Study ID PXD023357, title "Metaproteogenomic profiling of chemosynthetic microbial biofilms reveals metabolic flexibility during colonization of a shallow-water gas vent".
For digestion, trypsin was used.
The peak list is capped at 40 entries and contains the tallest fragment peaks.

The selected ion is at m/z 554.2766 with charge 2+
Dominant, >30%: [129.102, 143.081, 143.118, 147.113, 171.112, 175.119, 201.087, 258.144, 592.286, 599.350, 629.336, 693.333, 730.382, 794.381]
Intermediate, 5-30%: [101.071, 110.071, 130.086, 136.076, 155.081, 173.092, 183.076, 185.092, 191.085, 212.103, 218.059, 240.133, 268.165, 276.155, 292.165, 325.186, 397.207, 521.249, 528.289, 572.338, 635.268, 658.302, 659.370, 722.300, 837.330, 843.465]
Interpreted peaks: 101.07 Q immonium; 173.09 a2+; 175.12 y1+; 183.08 b2-H2O+; 201.09 b2+; 397.21 b4-H2O+; 521.25 y4+; 528.29 y5-CH4SO+; 592.29 y5+; 629.34 y6-CH4SO+; 693.33 y6+; 730.38 y7-CH4SO+; 794.38 y7+; 843.47 y8-CH4SO+
Possible identities:
1. EAITTAQM[+15.9949]AR, 99%
Chemical formula: C44H78N14O17S
Theoretical neutral mass: 1106.5390 Da
Mass error: -0.3 ppm
Share of listed intensity explained: 47%
Bond coverage: 6 of 9
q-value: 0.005
Precursor neutral mass: 1106.539 Da